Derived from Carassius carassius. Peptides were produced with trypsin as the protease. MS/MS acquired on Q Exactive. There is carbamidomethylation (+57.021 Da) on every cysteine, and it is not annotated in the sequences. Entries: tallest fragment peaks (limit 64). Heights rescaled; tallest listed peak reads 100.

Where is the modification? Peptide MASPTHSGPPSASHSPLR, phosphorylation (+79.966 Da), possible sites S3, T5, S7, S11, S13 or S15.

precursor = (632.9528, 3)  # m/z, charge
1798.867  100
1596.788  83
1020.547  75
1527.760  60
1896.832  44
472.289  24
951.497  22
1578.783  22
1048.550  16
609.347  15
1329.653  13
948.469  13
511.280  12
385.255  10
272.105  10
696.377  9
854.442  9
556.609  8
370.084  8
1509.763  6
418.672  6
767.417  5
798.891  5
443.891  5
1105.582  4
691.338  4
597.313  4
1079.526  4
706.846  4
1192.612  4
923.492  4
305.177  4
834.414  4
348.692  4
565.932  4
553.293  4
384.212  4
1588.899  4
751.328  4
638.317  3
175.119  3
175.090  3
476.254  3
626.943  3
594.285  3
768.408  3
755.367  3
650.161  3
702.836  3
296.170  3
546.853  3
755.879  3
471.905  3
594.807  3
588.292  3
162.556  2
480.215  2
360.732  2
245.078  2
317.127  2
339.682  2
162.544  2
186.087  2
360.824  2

S3 fits b3 at 370.084 and y15 at 1527.760; the alternative, T5, fails to. The signal assigned to b3 at 370.084, y13 at 1329.653 and y15 at 1527.760 is compatible with S3 and not with S7. There is a fit between y9 at 951.497, y10 at 1048.550 and y15 at 1527.760 and S3, and none between y9 at 951.497, y10 at 1048.550 and y15 at 1527.760 and S11. The modified site is S3, giving MAS[+79.9663]PTHSGPPSASHSPLR.

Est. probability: 0.98
Peak identities:
y16-H3PO4: 1596.788
y15: 1527.760
precursor: 1896.832
y4: 472.289
y9: 951.497
y10: 1048.550
y5: 609.347
y13: 1329.653
y3: 385.255
b3-H3PO4: 272.105
y6: 696.377
y8: 854.442
b3: 370.084
y15-H2O: 1509.763
y7: 767.417
y16-H3PO4++: 798.891
y11: 1105.582
y14-H2O++: 706.846
y12: 1192.612
y5++: 305.177
y17-H3PO4++: 834.414
y6++: 348.692
y11++: 553.293
y7++: 384.212
b8-H3PO4: 751.328
y1: 175.119
a2: 175.090
y9++: 476.254
precursor-H2O+++: 626.943
y5-H2O++: 296.170
y15-NH3++: 755.879
y12-NH3++: 588.292
y6-H2O++: 339.682